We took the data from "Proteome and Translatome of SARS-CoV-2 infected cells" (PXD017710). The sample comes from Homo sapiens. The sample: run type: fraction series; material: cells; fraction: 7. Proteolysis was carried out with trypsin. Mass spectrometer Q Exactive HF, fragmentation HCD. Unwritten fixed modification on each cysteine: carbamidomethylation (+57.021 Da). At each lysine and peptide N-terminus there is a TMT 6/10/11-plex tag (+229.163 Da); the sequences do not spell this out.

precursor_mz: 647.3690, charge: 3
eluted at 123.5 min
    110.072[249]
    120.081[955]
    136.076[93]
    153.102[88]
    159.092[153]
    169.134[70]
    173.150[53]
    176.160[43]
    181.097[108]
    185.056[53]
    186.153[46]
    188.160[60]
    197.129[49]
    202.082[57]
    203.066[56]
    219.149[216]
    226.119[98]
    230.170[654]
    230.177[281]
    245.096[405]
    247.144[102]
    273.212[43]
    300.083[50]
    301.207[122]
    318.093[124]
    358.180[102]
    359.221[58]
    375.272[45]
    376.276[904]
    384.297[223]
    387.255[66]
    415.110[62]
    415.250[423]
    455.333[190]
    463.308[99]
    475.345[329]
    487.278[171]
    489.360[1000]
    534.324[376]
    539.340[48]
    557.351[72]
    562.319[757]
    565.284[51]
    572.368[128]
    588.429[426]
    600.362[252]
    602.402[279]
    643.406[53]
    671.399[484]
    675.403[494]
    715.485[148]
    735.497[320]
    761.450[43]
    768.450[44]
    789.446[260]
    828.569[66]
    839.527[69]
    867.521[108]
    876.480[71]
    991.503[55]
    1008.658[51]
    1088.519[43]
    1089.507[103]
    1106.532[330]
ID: ANFLNSN[Deamidated]DVFVLK, 99%
Modified residues: deamidation on N7; Calculated monoisotopic mass: 1939.0821 Da; Precursor error: +1.6 ppm; Intensity explained: 62%; Bonds covered: 12 of 12; Protein: Villin-1 (VIL1, P09327); Neutral mass: 1939.085 Da
Fragment assignments: 376.276 -> y1 +K; 489.360 -> y2 +L; 588.429 -> y3 +V; 735.497 -> y4 +F; 301.207 -> b1 +A; 415.250 -> b2 +N; 562.319 -> b3 +F; 675.403 -> b4 +L; 789.446 -> b5 +N; 876.480 -> b6 +S; 991.503 -> b7 +N[Deamidated]; 1106.532 -> b8 +D; 1088.519 -> b8-H2O; 1089.507 -> b8-NH3; 273.212 -> a1; 387.255 -> a2; 534.324 -> a3; 761.450 -> a5; 185.056 -> int(SN[Deamidated]-H2O); 202.082 -> int(NS); 203.066 -> int(SN[Deamidated]); 219.149 -> int(VF-CO); 247.144 -> int(VF); 300.083 -> int(SN[Deamidated]D-H2O); 318.093 -> int(SN[Deamidated]D); 120.081 -> imm. F; 230.170 -> cleaved tag